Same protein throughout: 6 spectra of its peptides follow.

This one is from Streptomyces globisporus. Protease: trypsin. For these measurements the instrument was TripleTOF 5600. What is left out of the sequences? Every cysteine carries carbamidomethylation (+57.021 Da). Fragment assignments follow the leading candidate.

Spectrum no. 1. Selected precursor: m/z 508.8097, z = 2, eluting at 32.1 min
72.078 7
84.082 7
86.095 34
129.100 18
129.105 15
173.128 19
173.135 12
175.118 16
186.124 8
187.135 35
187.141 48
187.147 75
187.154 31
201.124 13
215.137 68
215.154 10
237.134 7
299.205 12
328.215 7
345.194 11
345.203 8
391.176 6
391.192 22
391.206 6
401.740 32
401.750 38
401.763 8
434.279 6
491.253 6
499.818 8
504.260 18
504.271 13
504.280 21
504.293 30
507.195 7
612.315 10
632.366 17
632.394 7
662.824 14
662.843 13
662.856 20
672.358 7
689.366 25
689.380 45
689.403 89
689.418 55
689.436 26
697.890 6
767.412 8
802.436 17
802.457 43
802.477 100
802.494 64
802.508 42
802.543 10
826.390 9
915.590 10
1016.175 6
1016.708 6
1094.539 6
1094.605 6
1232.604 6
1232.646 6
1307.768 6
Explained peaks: 86.095: L/I immonium; 175.118: y1; 187.147: a2; 215.137: b2; 299.205: int(LGK); 345.203: y6²⁺; 391.192: y3; 401.740: y7²⁺; 504.280: y4; 632.366: y5; 672.358: y6-NH3; 689.403: y6; 802.477: y7
Best hit: TLLGKISER [99%]

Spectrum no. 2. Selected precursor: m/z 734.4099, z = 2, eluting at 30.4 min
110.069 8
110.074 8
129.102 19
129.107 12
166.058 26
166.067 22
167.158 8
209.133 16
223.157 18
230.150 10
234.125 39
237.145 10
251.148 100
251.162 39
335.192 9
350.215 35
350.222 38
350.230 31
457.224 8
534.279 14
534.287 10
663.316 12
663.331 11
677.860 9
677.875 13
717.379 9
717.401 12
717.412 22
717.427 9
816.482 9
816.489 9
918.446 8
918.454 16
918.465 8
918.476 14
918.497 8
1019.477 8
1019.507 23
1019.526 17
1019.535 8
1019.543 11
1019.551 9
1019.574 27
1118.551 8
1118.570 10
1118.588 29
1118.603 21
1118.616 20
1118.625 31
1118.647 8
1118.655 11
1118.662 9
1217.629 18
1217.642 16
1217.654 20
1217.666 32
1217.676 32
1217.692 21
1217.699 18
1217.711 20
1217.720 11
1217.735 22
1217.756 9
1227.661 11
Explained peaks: 110.069: H immonium; 129.102: y1-H2O; 223.157: a2; 230.150: y2-H2O; 251.148: b2; 335.192: y3; 350.222: b3; 534.287: y6; 663.331: y7; 677.875: y14²⁺; 918.497: y10; 1019.535: y11; 1118.603: y12; 1217.676: y13
Best hit: IHVVTGVVEGAASTK [99%]

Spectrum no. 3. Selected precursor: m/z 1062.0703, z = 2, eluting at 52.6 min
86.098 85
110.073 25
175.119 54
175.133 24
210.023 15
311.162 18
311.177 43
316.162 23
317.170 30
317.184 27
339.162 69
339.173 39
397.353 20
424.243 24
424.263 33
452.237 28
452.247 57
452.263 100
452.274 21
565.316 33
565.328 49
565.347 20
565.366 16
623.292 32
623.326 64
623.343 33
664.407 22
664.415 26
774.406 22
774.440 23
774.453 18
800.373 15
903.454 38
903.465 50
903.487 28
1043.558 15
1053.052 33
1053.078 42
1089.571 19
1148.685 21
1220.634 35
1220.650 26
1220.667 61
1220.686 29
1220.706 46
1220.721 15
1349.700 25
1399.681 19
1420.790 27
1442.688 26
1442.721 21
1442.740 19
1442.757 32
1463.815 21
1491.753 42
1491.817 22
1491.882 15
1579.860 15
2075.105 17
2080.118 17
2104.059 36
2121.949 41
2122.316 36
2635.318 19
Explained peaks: 86.098: L/I immonium; 175.119: y1; 311.177: a3; 316.162: y3-NH3; 339.162: b3; 452.247: b4; 565.328: b5; 623.326: y11²⁺; 664.407: b6; 774.440: y7; 903.465: y8; 1053.052: precursor-H2O²⁺; 1220.667: b11; 1349.700: b12; 1442.688: y13-NH3; 1491.753: b14
Best hit: (-17.03)-QNLLLVVDRADEAAWLSAR [99%]

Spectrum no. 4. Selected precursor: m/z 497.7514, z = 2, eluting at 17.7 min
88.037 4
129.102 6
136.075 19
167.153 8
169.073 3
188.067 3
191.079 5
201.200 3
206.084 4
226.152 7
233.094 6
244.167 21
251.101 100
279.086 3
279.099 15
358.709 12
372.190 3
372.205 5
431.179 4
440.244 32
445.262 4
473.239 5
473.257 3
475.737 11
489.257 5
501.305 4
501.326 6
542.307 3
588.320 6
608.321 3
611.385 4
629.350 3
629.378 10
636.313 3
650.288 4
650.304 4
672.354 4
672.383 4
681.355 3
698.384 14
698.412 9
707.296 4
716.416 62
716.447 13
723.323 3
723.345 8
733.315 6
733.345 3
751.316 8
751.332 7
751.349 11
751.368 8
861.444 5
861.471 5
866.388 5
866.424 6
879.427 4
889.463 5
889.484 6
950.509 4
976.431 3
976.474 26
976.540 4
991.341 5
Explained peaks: 129.102: y1-H2O; 136.075: Y immonium; 244.167: y2; 251.101: a2; 279.099: b2; 358.709: y6²⁺; 440.244: y7²⁺; 501.305: y4; 629.378: y5; 650.288: b5; 698.384: y6-H2O; 716.416: y6; 723.345: a6; 733.315: b6-H2O; 751.332: b6; 861.471: y7-H2O
Best hit: DYSQRTPK [99%]

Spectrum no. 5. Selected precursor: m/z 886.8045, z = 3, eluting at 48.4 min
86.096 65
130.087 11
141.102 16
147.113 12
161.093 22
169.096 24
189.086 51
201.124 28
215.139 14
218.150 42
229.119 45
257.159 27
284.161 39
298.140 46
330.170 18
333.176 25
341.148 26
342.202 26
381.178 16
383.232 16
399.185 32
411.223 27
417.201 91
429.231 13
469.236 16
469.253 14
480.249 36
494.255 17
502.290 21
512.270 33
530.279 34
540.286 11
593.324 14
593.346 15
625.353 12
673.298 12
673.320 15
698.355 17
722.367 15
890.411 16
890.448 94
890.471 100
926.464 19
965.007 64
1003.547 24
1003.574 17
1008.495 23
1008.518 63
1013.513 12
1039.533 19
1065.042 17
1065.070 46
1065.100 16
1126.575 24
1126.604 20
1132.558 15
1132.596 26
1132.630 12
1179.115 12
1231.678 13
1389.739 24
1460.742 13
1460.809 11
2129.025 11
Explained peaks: 86.096: L/I immonium; 130.087: y1-NH3; 141.102: int(PA-CO); 147.113: y1; 161.093: a2; 169.096: int(PA); 189.086: b2; 201.124: y2-NH3; 215.139: int(TI); 218.150: y2; 229.119: int(ID); 257.159: int(KAG); 284.161: b3-H2O; 298.140: int(PAE); 333.176: y3; 341.148: int(PAGD); 342.202: int(IDI); 399.185: b4-H2O; 411.223: int(ELPA); 417.201: b4; 480.249: y4; 502.290: a5; 512.270: b5-H2O; 530.279: b5; 593.324: y5; 625.353: b6-H2O; 673.320: int(PAEIFD); 722.367: y6; 890.471: y8; 965.007: y19²⁺; 1003.547: y9; 1008.518: y20²⁺; 1065.070: y21²⁺; 1132.596: y10; 1179.115: y23²⁺; 1231.678: y11; 1389.739: y13; 1460.742: y14
Best hit: STIDILSPAGDKAGTVELPAEIFDAK [99%]

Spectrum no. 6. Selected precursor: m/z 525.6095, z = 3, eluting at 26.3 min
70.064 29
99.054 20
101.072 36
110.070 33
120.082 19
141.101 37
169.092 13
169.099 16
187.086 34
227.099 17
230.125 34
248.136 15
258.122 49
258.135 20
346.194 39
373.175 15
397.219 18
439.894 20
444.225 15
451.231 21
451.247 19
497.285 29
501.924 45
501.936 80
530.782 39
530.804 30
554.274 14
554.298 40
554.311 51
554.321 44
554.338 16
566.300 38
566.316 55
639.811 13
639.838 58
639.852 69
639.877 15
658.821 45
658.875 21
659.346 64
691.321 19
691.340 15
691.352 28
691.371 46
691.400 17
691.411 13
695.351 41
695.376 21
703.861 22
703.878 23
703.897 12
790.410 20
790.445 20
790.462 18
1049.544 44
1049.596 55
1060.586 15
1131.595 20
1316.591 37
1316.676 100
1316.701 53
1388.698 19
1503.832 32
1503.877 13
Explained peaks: 70.064: P immonium; 101.072: Q immonium; 110.070: H immonium; 120.082: F immonium; 141.101: a2; 169.099: b2; 444.225: b4; 497.285: y4; 501.936: y15³⁺; 530.782: y11²⁺; 554.274: b6-H2O; 554.311: y5; 566.300: y12²⁺; 639.838: y13²⁺; 691.371: y6; 695.351: y14-NH3²⁺; 703.861: y14²⁺; 790.445: y7; 1131.595: y12
Best hit: APQFAGGGVVHGPQPR [99%]

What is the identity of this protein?
Large ribosomal subunit protein uL4 (rplD, A0ABM9GSW8).

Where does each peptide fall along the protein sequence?
STIDILSPAGDKAGTVELPAEIFDAK (2-27), APQFAGGGVVHGPQPR (80-95), DYSQRTPK (96-103), IHVVTGVVEGAASTK (123-137), TLLGKISER (141-149), QNLLLVVDRADEAAWLSAR (150-168).

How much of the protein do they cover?
Together they cover 93 out of 216 residues (43%).